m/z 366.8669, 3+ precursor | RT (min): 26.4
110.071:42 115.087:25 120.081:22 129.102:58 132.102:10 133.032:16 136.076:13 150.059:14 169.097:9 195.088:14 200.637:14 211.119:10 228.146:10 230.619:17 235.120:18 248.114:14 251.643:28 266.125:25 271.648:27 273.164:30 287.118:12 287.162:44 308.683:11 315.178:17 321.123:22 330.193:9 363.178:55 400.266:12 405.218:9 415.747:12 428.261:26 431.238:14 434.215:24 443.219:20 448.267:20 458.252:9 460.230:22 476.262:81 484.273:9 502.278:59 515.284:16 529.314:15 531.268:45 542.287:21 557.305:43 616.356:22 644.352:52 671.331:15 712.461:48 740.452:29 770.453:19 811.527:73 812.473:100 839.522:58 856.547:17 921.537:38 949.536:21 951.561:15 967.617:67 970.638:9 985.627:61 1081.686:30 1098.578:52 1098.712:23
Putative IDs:
#1 ARSLEVRHM [very strong]
PTMs: none
Precursor mass error: +2.2 ppm
Protein match: Lysosomal Pro-X carboxypeptidase (PRCP, P42785)
Location: 473-481
Species: Homo sapiens
Neutral mass: 1097.579 Da
Order taken from the database: A1-R2
Assignments:
110.071 42 immonium H
115.087 25 ?
120.081 22 ?
129.102 58 ?
132.102 10 ?
133.032 16 ?
136.076 13 ?
150.059 14 y(1)
169.097 9 ?
195.088 14 ?
200.637 14 ?
211.119 10 b(2)-NH3
228.146 10 b(2)
230.619 17 ?
235.120 18 ?
248.114 14 ?
251.643 28 ?
266.125 25 ?
271.648 27 y(4)^2
273.164 30 ?
287.118 12 y(2)
287.162 44 ?
308.683 11 ?
315.178 17 b(3)
321.123 22 ?
330.193 9 ?
363.178 55 ?
400.266 12 a(4)
405.218 9 ?
415.747 12 ?
428.261 26 b(4)
431.238 14 ?
434.215 24 ?
443.219 20 y(3)
448.267 20 ?
458.252 9 ?
460.230 22 ?
476.262 81 ?
484.273 9 ?
502.278 59 ?
515.284 16 ?
529.314 15 a(5)
531.268 45 ?
542.287 21 y(4)
557.305 43 b(5)
616.356 22 ?
644.352 52 ?
671.331 15 y(5)
712.461 48 ?
740.452 29 ?
770.453 19 ?
811.527 73 ?
812.473 100 b(7)
839.522 58 ?
856.547 17 ?
921.537 38 a(8)
949.536 21 b(8)
951.561 15 ?
967.617 67 ?
970.638 9 ?
985.627 61 ?
1081.686 30 ?
1098.578 52 ?
1098.712 23 ?

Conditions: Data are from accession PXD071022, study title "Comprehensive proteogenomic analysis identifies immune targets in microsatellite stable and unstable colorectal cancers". The sample was obtained from Homo sapiens. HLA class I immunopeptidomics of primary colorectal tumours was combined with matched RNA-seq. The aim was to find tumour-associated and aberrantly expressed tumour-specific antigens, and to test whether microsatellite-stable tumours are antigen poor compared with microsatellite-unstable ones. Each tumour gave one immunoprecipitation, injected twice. Sample conditions: material: primary tumor tissue (colon); clinical group: colorectal adenocarcinoma; extract: HLA class I peptides (W6/32 immunoprecipitation). Proteolytic digestion was not part of the sample preparation. Note that the instrument was Orbitrap Ascend.